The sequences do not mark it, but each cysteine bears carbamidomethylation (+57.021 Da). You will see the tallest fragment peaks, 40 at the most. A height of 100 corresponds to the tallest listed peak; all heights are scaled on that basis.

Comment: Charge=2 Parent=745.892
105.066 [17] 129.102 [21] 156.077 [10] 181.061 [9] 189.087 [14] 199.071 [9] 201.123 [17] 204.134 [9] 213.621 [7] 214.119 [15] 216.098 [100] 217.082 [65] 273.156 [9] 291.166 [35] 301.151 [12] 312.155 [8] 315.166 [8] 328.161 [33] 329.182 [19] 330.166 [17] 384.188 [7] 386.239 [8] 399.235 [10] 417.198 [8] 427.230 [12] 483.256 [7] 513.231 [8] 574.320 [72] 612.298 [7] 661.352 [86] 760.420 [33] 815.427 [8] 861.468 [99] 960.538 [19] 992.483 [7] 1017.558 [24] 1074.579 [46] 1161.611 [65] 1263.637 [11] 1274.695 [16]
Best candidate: SQ[+0.9840]LSGGVTVSPSVSGK (95%)
PTMs: deamidation on Q2; Molecular formula: C62H107N17O25; Theoretical neutral mass: 1489.7624 Da; Intensity explained: 73%; Bond coverage: 11 of 15; Measured neutral mass: 1489.769 Da
Interpreted peaks: 204.13 (y2); 291.17 (y3); 574.32 (y6); 661.35 (y7); 760.42 (y8); 861.47 (y9); 960.54 (y10); 1017.56 (y11); 1074.58 (y12); 1161.61 (y13); 1274.70 (y14); 217.08 (b2); 330.17 (b3); 417.20 (b4); 129.10 (y1-H2O); 273.16 (y3-H2O); 199.07 (b2-H2O); 312.16 (b3-H2O); 513.23 (b6-H2O); 612.30 (b7-H2O); 189.09 (a2); 201.12 (int(LS)); 214.12 (int(GGV)); 301.15 (int(SGGV)); 315.17 (int(LSGG))

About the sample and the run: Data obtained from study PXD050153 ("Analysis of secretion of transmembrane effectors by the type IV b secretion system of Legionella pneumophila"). In terms of species, the sample is from Legionella pneumophila. Proteins were digested with trypsin. Fragmentation by HCD; spectra measured on Q Exactive.